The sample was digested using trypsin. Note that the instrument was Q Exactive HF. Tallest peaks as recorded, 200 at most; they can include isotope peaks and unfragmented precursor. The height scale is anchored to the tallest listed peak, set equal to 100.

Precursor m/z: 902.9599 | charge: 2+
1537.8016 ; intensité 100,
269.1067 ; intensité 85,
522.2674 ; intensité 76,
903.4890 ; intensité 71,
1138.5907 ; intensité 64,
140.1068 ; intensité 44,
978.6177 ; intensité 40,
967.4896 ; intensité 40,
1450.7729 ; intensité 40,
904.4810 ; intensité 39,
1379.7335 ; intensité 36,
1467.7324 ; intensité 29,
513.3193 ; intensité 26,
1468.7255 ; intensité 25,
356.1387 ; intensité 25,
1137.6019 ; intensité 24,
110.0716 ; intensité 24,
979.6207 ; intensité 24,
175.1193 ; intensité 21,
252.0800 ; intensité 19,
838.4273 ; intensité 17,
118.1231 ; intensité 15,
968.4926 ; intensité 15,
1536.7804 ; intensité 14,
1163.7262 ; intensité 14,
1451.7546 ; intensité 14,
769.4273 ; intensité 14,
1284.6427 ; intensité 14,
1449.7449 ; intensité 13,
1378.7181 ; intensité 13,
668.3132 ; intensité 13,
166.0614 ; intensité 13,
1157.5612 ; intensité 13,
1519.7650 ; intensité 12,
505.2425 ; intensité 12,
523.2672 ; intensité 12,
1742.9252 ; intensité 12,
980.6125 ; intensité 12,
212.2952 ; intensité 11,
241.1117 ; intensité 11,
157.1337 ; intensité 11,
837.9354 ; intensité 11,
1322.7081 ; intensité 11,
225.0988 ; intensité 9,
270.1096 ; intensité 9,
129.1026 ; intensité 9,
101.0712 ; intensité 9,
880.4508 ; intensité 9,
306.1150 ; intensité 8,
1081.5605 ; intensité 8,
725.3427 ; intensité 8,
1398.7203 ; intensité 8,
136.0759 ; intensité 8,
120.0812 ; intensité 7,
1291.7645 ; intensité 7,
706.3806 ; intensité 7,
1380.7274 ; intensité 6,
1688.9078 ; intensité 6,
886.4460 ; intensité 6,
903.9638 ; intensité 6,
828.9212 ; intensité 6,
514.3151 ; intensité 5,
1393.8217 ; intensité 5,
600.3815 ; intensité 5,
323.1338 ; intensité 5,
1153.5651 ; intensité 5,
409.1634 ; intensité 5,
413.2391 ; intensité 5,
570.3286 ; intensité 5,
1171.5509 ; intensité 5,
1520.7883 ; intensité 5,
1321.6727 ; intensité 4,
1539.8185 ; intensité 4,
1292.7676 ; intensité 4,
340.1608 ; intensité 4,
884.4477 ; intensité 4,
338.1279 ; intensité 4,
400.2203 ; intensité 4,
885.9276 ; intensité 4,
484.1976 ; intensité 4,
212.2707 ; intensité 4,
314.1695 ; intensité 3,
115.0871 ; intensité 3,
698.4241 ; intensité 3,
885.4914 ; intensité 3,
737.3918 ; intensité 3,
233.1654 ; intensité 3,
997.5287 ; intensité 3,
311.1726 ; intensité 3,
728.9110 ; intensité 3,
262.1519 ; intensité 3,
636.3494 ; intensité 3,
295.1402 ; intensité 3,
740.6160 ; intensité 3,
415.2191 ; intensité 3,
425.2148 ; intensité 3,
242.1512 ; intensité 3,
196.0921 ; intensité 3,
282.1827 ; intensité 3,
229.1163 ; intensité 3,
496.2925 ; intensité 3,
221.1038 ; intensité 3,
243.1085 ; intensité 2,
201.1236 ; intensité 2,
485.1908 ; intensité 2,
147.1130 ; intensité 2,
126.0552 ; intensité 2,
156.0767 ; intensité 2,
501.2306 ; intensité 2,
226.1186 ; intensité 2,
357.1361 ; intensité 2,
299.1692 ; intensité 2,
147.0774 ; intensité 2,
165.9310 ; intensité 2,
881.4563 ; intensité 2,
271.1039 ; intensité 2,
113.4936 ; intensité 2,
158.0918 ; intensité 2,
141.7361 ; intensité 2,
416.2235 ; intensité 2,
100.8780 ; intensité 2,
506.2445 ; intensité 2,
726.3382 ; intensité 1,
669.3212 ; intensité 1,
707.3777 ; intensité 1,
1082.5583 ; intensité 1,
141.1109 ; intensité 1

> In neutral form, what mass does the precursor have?
1803.905 Da, where the mass equals 2 times (m/z − 1.00728).

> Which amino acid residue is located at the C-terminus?
R, that is, arginine.

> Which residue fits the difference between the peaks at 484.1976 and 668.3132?
They sit 184.1156 apart, and that matches lysine (K) with propionylation (residue mass 184.1212).

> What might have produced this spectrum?
MHSAGK[Propionyl]GISSSAIPYSR - 90%

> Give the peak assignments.
immonium H at 110.0716 | immonium Y at 136.0759 | y1-NH3 at 158.0918 | y1 at 175.1193 | a2 at 241.1117 | y2 at 262.1519 | b2 at 269.1067 | b2 M+1 at 270.1096 | AIP internal at 282.1827 | GK[Propionyl]G internal at 299.1692 | b3-H2O at 338.1279 | b3 at 356.1387 | SAGK[Propionyl] internal at 400.2203 | b4-H2O at 409.1634 | y3 at 425.2148 | b5 at 484.1976 | y4-NH3 at 505.2425 | y4-NH3 M+1 at 506.2445 | y4 at 522.2674 | y4 M+1 at 523.2672 | b6 at 668.3132 | b6 M+1 at 669.3212 | y6 at 706.3806 | y6 M+1 at 707.3777 | b7 at 725.3427 | y16-NH3++ at 828.9212 | b8 at 838.4273 | y8 at 880.4508 | y8 M+1 at 881.4563 | y9 at 967.4896 | y9 M+1 at 968.4926 | y11 at 1137.6019 | y13 at 1378.7181 | y14 at 1449.7449 | y15-NH3 at 1519.7650 | y15 at 1536.7804

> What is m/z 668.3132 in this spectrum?
The peak at m/z 668.3132 comes from b6, that is, the first 6 residues (MHSAGK), charge 1+.

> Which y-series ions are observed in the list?
y1, y2, y3, y4, y6, y8, y9, y11, y13, y14 and y15.